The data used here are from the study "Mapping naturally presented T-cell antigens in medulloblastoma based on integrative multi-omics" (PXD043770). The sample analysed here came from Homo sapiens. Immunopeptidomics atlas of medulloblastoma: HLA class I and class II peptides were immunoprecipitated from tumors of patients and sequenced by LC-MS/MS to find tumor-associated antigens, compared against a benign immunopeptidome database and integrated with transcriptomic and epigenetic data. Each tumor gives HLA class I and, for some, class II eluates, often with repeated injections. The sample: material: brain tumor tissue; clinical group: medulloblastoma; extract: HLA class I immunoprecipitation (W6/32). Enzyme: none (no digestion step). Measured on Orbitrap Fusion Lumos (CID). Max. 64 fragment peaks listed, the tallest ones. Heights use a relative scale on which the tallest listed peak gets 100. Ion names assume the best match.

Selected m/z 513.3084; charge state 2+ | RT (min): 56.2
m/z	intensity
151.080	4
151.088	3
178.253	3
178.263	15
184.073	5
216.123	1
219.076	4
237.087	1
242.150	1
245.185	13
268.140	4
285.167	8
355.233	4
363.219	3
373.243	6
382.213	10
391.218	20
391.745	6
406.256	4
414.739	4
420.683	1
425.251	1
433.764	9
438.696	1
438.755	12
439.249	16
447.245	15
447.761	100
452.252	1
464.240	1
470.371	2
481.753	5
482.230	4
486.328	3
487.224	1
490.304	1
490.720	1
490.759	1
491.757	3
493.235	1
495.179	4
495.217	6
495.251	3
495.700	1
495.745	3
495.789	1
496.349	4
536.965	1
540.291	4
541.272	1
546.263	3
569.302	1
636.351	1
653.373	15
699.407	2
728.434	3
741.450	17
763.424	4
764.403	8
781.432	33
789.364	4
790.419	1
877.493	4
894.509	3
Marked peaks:
ion	m/z
y2 +LL	245.185
y3 +Q	373.243
y4 +I	486.328
y7 +PSA	741.450
b2 +QR	285.167
b5 +PSA	540.291
b6 +I	653.373
b7 +Q	781.432
b7++	391.218
b8 +L	894.509
b8++	447.761
y3-H2O	355.233
b2-NH3	268.140
b6-NH3	636.351
b7-H2O	763.424
b7-NH3	764.403
b8-NH3	877.493
b8-H2O++	438.755
b8-NH3++	439.249
internal IQ	242.150
Hits: {"QRPSAIQLL": "99%"}
Molecular formula: C45H80N14O13 | Theoretical neutral mass: 1024.6029 Da | Precursor mass error: -0.7 ppm | Bonds covered: 5 of 8 | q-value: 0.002 | Source protein: Eukaryotic translation initiation factor 2-alpha kinase 1 (EIF2AK1, Q9BQI3) | Measured neutral mass: 1024.602 Da | Residues the ladder does not order: Q1-R2, P3-A5